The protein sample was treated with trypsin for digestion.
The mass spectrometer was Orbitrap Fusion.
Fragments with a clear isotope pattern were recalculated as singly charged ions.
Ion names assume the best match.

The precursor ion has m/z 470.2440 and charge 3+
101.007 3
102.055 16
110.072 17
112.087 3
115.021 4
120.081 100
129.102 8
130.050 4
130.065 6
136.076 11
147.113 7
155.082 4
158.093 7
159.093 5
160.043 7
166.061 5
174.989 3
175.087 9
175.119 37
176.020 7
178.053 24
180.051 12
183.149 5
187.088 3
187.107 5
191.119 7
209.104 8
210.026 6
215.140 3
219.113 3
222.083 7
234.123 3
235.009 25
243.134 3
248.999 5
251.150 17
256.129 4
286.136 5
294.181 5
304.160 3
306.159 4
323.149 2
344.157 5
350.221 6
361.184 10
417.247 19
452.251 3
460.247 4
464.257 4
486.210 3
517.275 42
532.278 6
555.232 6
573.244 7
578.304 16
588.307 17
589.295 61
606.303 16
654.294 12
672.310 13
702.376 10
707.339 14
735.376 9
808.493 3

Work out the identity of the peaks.
589.295 → y(5)
175.119 → y(1)
417.247 → y(3)
251.150 → b(2)
110.072 → imm H
578.304 → b(5)
102.055 → imm E
707.339 → b(6)
702.376 → y(6)
158.093 → y(1)-NH3
532.278 → y(4)
350.221 → b(3)
464.257 → b(4)
112.087 → imm R-NH3
304.160 → y(2)

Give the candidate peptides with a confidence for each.
IHVNNELGDLER
Conf.: confident, 99%

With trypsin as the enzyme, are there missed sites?
No site was missed.